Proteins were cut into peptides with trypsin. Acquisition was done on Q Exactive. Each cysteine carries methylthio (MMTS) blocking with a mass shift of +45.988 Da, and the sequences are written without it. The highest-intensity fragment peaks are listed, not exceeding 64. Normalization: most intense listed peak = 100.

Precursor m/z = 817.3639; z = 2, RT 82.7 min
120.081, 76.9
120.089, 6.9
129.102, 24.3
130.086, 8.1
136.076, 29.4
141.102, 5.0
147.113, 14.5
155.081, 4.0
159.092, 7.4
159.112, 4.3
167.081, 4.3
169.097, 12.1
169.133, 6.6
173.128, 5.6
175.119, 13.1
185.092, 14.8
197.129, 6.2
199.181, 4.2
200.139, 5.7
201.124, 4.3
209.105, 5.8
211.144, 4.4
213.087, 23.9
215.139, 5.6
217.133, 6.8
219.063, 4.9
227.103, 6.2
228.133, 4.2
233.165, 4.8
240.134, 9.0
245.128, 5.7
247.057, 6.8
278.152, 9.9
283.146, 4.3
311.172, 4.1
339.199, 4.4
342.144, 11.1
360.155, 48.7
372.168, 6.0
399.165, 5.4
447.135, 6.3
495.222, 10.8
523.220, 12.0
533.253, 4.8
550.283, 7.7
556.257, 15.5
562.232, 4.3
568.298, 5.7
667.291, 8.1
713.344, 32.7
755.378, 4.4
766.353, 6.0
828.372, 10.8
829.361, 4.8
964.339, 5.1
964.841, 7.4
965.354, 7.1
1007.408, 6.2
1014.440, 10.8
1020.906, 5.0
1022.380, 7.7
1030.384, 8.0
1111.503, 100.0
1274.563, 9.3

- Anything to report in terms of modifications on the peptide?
  No.

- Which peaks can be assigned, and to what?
  F immonium	120.081
Y immonium	136.076
W immonium	159.092
y1	175.119
a2	185.092
b2	213.087
internal PF-CO	217.133
internal PF	245.128
b3-H2O	342.144
b3	360.155
internal PWD	399.165
a4	495.222
b4	523.220
y4-NH3	533.253
y4	550.283
y8 2+	556.257
internal YPWD	562.232
y5	713.344
y6	828.372
y7	1014.440
y8	1111.503
y9	1274.563

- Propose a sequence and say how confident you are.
  - DPFYPWDYPMFR (prob. 99%)